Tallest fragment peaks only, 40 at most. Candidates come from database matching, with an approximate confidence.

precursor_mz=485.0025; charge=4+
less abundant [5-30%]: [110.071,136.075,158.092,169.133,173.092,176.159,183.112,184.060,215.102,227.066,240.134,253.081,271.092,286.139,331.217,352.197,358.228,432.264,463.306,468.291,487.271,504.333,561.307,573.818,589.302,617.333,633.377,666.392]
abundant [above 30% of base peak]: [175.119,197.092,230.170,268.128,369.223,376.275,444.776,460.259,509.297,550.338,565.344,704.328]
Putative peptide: (tmt)-TEEDSEEVREQK(tmt)
Match confidence: firm
Formula: C74[13C]8H135N19[15N]2O32
Calculated monoisotopic mass: 1935.9791 Da
Error: +0.9 ppm
Share of listed intensity explained: 39%
From protein: Hsp90 co-chaperone Cdc37 (CDC37, Q16543)
Position in protein: 136-147
Matched peaks:
  376.275 y1+
  504.333 y2+
  633.377 y3+
  444.776 y5++
  509.297 y6++
  573.818 y7++
  617.333 y8++
  331.217 b1+
  460.259 b2+
  589.302 b3+
  704.328 b4+
  432.264 a2+
  561.307 a3+
  230.170 cleaved tag

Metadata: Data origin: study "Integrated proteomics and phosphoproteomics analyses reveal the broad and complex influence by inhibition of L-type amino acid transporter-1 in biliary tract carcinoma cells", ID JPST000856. Species of origin: Homo sapiens. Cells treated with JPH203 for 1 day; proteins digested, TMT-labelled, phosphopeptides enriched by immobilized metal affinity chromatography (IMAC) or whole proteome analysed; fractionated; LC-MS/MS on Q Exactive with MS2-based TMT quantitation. Conditions of this sample: strain: KKU-213; material: biliary tract cancer cells; extract: whole proteome. Cleavage enzyme: trypsin. What were the spectra measured on? Q Exactive.